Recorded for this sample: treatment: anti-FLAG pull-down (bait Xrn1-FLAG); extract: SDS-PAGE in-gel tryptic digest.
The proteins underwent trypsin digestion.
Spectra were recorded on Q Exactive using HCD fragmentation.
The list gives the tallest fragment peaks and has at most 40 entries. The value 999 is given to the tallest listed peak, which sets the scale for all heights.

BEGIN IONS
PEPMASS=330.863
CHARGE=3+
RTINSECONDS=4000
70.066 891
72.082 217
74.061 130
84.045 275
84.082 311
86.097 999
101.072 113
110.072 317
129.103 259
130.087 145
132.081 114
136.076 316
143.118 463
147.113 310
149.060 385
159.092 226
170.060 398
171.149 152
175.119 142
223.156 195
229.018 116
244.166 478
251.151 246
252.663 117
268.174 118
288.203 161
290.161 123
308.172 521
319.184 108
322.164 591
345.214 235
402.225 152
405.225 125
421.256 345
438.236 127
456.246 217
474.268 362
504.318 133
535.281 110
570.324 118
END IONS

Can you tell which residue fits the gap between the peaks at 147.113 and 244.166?
The interval measures 97.053 and matches proline (P), residue mass 97.053.

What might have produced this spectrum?
GIHIPQTPK, secure, 99%

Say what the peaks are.
70.066 is imm P, 74.061 is y1^2+, 84.045 is imm Q-17, 84.082 is imm K-17, 86.097 is imm L/I, 101.072 is imm Q, 110.072 is imm H, 129.103 is y1-18, 130.087 is y1-17, 143.118 is a2, 147.113 is y1, 223.156 is internal IH-28, 244.166 is y2, 251.151 is internal IH, 290.161 is b3-18, 308.172 is b3, 345.214 is y3, 402.225 is y7-17^2+, 421.256 is b4, 456.246 is y4-17, 570.324 is y5

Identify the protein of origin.
Pleiotropic ABC efflux transporter of multiple drugs (PDR5, P33302), residues 437 to 445.

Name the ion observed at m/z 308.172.
m/z 308.172 corresponds to b3, i.e. the first 3 residues (GIH), charge 1+.